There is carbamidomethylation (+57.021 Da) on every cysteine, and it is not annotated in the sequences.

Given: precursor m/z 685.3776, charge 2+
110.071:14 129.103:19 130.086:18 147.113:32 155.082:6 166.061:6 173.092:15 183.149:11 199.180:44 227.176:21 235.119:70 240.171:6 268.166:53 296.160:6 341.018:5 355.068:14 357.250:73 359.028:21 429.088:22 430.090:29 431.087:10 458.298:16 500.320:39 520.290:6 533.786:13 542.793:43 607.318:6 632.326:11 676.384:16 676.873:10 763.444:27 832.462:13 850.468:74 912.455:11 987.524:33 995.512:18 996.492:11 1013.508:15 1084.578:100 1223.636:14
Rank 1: ATLPHSSAFTPLK
Chance of being right: 99%
Modifications: none | Elemental formula: C63H100N16O18 | Mass error: +0.4 ppm | Matched intensity: 69% | Backbone bonds with an ion: 8 of 12 | From protein: DISP complex protein LRCH3 (LRCH3, Q96II8) | Location: 560-572 | Protein's organism: Homo sapiens | Order taken from the database: A1-T2, S7-F9, P11-L12
Assigned peaks:
* 110.071 = Imm-H
* 129.103 = y1-H2O
* 130.086 = y1-NH3
* 147.113 = y1
* 155.082 = b2-H2O
* 173.092 = b2
* 235.119 = int(PH)
* 268.166 = b3-H2O
* 357.250 = y3
* 458.298 = y4
* 520.290 = b5
* 533.786 = y10-H2O^2
* 542.793 = y10^2
* 607.318 = b6
* 763.444 = y7
* 832.462 = y8-H2O
* 850.468 = y8
* 912.455 = b9
* 987.524 = y9
* 1013.508 = b10
* 1084.578 = y10
* 1223.636 = b12

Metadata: Origin (species): Homo sapiens. Note that fragmentation was by HCD.